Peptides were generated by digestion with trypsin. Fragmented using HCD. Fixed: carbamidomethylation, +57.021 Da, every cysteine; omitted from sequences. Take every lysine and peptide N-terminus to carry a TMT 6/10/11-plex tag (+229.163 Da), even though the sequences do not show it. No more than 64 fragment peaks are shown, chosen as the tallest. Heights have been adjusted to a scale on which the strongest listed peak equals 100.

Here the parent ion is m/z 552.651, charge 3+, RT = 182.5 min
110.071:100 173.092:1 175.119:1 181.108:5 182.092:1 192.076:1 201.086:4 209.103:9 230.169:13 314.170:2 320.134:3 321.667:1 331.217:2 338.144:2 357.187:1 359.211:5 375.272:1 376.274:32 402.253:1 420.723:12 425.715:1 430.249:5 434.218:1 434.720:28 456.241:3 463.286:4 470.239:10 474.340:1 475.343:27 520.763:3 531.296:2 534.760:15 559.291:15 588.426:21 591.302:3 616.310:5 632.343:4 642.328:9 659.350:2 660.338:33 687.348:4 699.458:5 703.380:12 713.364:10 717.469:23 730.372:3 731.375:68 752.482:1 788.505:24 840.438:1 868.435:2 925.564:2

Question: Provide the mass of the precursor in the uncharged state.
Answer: (m/z − 1.00728) × 3 = 1654.931 Da.

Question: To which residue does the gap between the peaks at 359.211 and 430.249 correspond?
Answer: The two peaks differ by 71.038; this matches alanine (A), residue mass 71.037.

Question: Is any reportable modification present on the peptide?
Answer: Modifications to report: none.

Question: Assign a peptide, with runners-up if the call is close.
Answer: EAETAHAELVK
Confidence: very high
Runners-up: none found

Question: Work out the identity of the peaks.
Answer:
| m/z | ion |
|---|---|
| 110.071 | H immonium |
| 173.092 | int TA |
| 181.108 | int AH-28 |
| 201.086 | int AE |
| 209.103 | int AH |
| 230.169 | cleaved tag |
| 314.170 | int AEL |
| 320.134 | int HAE-18 |
| 331.217 | a1 |
| 338.144 | int HAE |
| 359.211 | b1 |
| 376.274 | y1 |
| 402.253 | a2 |
| 425.715 | b6-18^2+ |
| 430.249 | b2 |
| 434.720 | b6^2+ |
| 463.286 | y6^2+ |
| 470.239 | b7^2+ |
| 475.343 | y2 |
| 531.296 | a3 |
| 534.760 | b8^2+ |
| 559.291 | b3 |
| 588.426 | y3 |
| 591.302 | b9^2+ |
| 632.343 | a4 |
| 642.328 | b4-18 |
| 660.338 | b4 |
| 699.458 | y4-18 |
| 703.380 | a5 |
| 713.364 | b5-18 |
| 717.469 | y4 |
| 731.375 | b5 |
| 788.505 | y5 |
| 840.438 | a6 |
| 868.435 | b6 |
| 925.564 | y6 |

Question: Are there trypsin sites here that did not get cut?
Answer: Zero missed sites.

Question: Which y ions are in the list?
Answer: y1, y2, y3, y4, y5 and y6.

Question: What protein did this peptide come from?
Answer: Flagellar protofilament ribbon protein (RIB43a, Q9M6B0), residues 169 to 179 (not unique: other genes encoding it, 1).

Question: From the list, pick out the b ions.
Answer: b1, b2, b3, b4, b5, b6, b7, b8 and b9.